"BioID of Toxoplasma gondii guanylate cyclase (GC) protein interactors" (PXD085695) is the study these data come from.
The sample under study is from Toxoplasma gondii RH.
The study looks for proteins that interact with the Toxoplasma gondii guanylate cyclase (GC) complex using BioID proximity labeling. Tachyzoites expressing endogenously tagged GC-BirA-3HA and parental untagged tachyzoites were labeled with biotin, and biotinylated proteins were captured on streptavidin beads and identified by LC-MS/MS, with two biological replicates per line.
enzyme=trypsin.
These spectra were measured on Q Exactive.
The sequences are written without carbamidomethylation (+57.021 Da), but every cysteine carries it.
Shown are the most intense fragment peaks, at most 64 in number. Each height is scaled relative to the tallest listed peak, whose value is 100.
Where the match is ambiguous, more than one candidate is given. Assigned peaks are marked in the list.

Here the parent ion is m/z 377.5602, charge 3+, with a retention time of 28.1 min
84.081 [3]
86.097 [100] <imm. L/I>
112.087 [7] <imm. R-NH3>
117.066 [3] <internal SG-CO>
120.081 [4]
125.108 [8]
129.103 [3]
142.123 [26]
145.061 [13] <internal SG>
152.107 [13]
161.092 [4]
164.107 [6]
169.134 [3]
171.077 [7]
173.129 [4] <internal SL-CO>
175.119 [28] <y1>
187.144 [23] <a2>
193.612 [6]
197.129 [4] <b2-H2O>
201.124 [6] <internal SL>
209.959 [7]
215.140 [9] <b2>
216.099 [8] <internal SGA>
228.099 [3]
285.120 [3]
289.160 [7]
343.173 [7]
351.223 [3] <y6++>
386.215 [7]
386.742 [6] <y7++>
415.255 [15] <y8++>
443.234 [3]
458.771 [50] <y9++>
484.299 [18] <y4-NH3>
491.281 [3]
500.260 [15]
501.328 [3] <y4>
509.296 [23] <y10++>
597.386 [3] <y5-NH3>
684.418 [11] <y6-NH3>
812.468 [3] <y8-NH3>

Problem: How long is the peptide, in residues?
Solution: It contains 11 residues.

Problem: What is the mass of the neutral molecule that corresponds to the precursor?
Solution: From (m/z − 1.00728) × 3 we get 1129.659 Da.

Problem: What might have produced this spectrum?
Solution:
1. LTSGASLGLRR | very strong